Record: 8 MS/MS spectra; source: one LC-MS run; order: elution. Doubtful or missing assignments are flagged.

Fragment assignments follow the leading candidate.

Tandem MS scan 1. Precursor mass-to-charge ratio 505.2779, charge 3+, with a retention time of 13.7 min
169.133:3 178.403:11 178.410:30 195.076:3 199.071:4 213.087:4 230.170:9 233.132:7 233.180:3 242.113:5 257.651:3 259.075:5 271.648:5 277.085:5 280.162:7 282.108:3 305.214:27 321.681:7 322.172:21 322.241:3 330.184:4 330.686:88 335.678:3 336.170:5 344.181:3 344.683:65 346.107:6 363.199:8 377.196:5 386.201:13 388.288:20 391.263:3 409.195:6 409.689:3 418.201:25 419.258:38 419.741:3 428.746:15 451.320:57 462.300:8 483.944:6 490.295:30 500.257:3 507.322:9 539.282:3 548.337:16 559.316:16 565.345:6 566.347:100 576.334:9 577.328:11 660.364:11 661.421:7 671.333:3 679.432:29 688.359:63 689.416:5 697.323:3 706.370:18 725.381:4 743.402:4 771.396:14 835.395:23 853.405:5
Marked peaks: none
Candidate: unidentified
Measured neutral mass: 1512.812 Da

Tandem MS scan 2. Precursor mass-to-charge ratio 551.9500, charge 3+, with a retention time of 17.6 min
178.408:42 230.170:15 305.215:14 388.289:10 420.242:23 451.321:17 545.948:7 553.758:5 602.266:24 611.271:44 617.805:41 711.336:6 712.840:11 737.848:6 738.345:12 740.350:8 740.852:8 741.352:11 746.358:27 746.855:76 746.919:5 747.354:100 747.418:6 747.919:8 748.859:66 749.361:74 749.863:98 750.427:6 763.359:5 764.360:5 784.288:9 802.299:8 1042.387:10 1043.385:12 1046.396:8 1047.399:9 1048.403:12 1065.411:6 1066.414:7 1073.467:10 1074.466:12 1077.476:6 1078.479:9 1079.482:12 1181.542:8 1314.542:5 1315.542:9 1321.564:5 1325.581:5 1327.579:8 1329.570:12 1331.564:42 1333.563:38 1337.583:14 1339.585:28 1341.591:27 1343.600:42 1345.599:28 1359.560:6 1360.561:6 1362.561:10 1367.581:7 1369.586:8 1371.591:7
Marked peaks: none
Candidate: none found
Measured neutral mass: 1652.828 Da

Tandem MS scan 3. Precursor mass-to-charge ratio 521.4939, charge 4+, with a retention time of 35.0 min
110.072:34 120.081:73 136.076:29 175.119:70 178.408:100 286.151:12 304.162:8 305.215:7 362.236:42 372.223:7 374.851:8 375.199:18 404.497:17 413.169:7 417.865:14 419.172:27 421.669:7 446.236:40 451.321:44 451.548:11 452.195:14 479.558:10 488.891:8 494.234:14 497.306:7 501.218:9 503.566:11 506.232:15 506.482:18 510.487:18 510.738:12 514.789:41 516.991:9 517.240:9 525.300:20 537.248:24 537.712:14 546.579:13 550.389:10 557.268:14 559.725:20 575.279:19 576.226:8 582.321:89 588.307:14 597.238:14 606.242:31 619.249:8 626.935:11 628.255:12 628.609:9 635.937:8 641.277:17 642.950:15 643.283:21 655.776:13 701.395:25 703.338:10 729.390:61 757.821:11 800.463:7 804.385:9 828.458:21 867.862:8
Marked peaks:
175.119 → y1 +R
304.162 → y2 +E
375.199 → y3 +A
446.236 → y4 +A
575.279 → y5 +E
703.338 → y6 +Q
804.385 → y7 +T
559.725 → y9^2 +FE(ca)
628.255 → y10^2 +H
419.172 → y10^3
452.195 → y11^3 +V
501.218 → y12^3 +F
362.236 → b1 +(tmtpro)-G
525.300 → b2 +Y
582.321 → b3 +G
729.390 → b4 +F
828.458 → b5 +V
286.151 → y2-H2O
557.268 → y5-H2O
619.249 → y10-H2O^2
497.306 → a2
701.395 → a4
800.463 → a5
516.991 → p-H2O^4
517.240 → p-NH3^4
110.072 → H immonium
120.081 → F immonium
136.076 → Y immonium
305.215 → whole tag
Candidate: (tmtpro)-GYGFVHFETQEAAER plus a calcium ion in place of two protons (+37.947 Da), site not determined
Probability correct: 0.90
Measured neutral mass: 2081.946 Da

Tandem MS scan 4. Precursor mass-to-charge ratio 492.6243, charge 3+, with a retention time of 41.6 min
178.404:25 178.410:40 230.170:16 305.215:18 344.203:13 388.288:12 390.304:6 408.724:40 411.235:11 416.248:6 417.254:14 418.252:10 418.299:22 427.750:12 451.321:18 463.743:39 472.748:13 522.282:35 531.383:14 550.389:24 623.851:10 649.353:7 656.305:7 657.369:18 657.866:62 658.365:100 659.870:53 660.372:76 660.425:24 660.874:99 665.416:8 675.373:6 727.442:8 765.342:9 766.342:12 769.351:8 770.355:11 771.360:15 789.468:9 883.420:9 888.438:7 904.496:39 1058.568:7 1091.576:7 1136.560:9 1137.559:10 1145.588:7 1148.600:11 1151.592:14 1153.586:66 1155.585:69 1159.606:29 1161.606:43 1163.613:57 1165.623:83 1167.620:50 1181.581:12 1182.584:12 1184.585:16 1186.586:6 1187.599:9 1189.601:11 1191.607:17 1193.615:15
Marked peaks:
451.321 → y1 +K(tmtpro)
550.389 → y2 +V
344.203 → y3^2 +D(na)
408.724 → y4^2 +E
1058.568 → y6 +LE
418.299 → b1 +(tmtpro)-L
531.383 → b2 +L
660.425 → b3 +E
789.468 → b4 +E
390.304 → a1
305.215 → whole tag
Candidate: (tmtpro)-LLEEDVK(tmtpro) and a sodium ion in place of a proton (+21.982 Da), position not fixed by the fragments
Probability correct: 0.40
Measured neutral mass: 1474.851 Da

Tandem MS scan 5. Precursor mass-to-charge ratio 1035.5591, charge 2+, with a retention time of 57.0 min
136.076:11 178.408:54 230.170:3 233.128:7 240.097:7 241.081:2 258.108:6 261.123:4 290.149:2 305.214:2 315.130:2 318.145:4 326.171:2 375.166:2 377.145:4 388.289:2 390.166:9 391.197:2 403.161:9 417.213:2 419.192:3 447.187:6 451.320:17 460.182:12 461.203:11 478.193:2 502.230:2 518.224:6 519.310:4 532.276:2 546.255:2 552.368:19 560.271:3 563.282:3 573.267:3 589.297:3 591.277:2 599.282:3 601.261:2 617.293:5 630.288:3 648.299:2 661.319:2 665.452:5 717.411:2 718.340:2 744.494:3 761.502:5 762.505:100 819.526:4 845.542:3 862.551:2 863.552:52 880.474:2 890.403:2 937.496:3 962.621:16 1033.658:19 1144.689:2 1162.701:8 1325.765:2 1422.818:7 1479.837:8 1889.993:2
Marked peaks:
451.320 → y1 +K(tmtpro)
552.368 → y2 +T
665.452 → y3 +L
762.505 → y4 +P
863.552 → y5 +T
962.621 → y6 +V
1033.658 → y7 +A
1162.701 → y8 +E
1325.765 → y9 +Y
1422.818 → y10 +P
1479.837 → y11 +G
258.108 → b2 +EQ
478.193 → b4 +YG
591.277 → b5 +L
648.299 → b6 +G
744.494 → y4-H2O
845.542 → y5-H2O
1144.689 → y8-H2O
240.097 → b2-H2O
241.081 → b2-NH3
403.161 → b3-H2O
460.182 → b4-H2O
573.267 → b5-H2O
630.288 → b6-H2O
890.403 → b8-H2O
563.282 → a5
233.128 → internal PY-CO
261.123 → internal PY
318.145 → internal GPY
390.166 → internal PYE
391.197 → internal YGLG
447.187 → internal GPYE
461.203 → internal PYEA
560.271 → internal PYEAV
661.319 → internal PYEAVT
136.076 → Y immonium
305.214 → whole tag
Candidate: EQYGLGPYEAVTPLTK(tmtpro)
Probability correct: 0.99
Elemental formula: C89[13C]7H149N19[15N]2O29
Precursor error: +1.5 ppm
Bonds covered: 13 of 15
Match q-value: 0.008
Measured neutral mass: 2069.104 Da
Order taken from the database: E1-Q2, Y3-G4

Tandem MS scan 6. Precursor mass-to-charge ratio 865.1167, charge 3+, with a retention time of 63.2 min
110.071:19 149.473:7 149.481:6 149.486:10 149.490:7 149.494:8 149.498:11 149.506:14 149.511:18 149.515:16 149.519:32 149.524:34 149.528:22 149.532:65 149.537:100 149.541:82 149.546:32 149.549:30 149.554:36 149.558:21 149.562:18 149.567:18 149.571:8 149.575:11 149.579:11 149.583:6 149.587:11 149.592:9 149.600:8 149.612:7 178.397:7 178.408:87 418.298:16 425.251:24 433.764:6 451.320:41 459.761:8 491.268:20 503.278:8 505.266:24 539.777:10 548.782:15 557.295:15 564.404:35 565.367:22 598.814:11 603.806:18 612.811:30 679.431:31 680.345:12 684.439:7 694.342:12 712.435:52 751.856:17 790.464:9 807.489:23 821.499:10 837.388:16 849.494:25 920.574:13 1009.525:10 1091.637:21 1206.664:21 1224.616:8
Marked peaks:
451.320 → y1 +K(tmtpro)
564.404 → y2 +L
679.431 → y3 +D
807.489 → y4 +Q
920.574 → y5 +L
1091.637 → y7 +GN
1206.664 → y8 +N(deam)
418.298 → b1 +(tmtpro)-L
565.367 → b2 +F
712.435 → b3 +F
849.494 → b4 +H
425.251 → b4^2
1009.525 → b5 +C(cam)
505.266 → b5^2
548.782 → b6^2 +S
1224.616 → b7 +Q
612.811 → b7^2
694.342 → b8^2 +Y
751.856 → b9^2 +N(deam)
837.388 → b11^2 +GN
790.464 → y4-NH3
539.777 → b6-H2O^2
603.806 → b7-H2O^2
684.439 → a3
821.499 → a4
110.071 → H immonium
Candidate: (tmtpro)-LFFHC(cam)SQYN(deam)GNLQDLK(tmtpro)
Probability correct: 0.99
Elemental formula: C105[13C]14H179N25[15N]4O33S
Precursor error: -0.4 ppm
Bonds covered: 14 of 15
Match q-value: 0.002
Measured neutral mass: 2592.328 Da
Order taken from the database: G10-N11

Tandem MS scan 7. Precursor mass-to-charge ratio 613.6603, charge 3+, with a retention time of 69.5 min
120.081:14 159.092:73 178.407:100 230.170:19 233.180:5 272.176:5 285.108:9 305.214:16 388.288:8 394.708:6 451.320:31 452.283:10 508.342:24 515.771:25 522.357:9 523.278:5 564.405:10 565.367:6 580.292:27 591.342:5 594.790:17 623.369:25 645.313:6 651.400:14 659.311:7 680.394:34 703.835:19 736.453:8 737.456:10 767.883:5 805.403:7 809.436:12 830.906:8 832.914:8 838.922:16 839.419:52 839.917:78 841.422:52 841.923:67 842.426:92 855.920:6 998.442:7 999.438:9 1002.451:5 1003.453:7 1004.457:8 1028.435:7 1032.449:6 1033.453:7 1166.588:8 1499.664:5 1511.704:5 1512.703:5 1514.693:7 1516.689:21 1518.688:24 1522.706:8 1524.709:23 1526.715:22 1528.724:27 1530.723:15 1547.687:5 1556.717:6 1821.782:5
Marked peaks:
451.320 → y1 +K(tmtpro)
522.357 → y2 +A
651.400 → y3 +E
394.708 → y4^2 +D(na)
515.771 → y6^2 +LE
580.292 → y7^2 +E
452.283 → b1 +(tmtpro)-F
565.367 → b2 +L
680.394 → b3 +D
809.436 → b4 +E
120.081 → F immonium
305.214 → whole tag
Candidate: (tmtpro)-FLDELEDEAK(tmtpro) and a sodium ion in place of a proton (+21.982 Da), position not fixed by the fragments
Probability correct: 0.90
Measured neutral mass: 1837.959 Da

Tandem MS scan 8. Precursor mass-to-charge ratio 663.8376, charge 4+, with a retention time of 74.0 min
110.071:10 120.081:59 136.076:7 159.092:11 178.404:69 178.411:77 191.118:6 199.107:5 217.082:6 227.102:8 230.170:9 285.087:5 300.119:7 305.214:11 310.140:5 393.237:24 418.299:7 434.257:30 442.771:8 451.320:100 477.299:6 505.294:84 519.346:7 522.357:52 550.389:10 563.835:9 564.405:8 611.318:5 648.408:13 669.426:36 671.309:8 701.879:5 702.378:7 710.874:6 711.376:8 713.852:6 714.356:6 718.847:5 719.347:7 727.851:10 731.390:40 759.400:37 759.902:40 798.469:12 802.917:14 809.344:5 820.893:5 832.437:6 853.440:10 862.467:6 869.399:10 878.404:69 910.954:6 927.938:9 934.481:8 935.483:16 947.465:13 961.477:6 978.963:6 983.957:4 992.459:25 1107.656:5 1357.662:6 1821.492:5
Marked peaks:
451.320 → y1 +K(tmtpro)
522.357 → y2 +A
669.426 → y3 +F
798.469 → y4 +E
710.874 → y9^2
759.400 → y10^2 +P
802.917 → y11^2 +S
853.440 → y12^2 +T
910.954 → y13^2 +D
961.477 → y14^2 +T
434.257 → b1 +(tmtpro)-E
505.294 → b2 +A
731.390 → b4 +PE
832.437 → b5 +T
947.465 → b6 +D
477.299 → a2
199.107 → internal PE-CO
217.082 → internal TD
227.102 → internal PE
120.081 → F immonium
159.092 → W immonium
305.214 → whole tag
711.376 → y9^2 iso1
759.902 → y10^2 iso1
Candidate: (tmtpro)-EAPETDTSPSLWDVEFAK(tmtpro) + a sodium ion in place of a proton (+21.982 Da) (site open)
Probability correct: 0.90
Measured neutral mass: 2651.321 Da

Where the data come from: The sample was taken from Homo sapiens. Cleavage enzyme: trypsin. The spectra come from Orbitrap Fusion Lumos, and fragmentation was by HCD.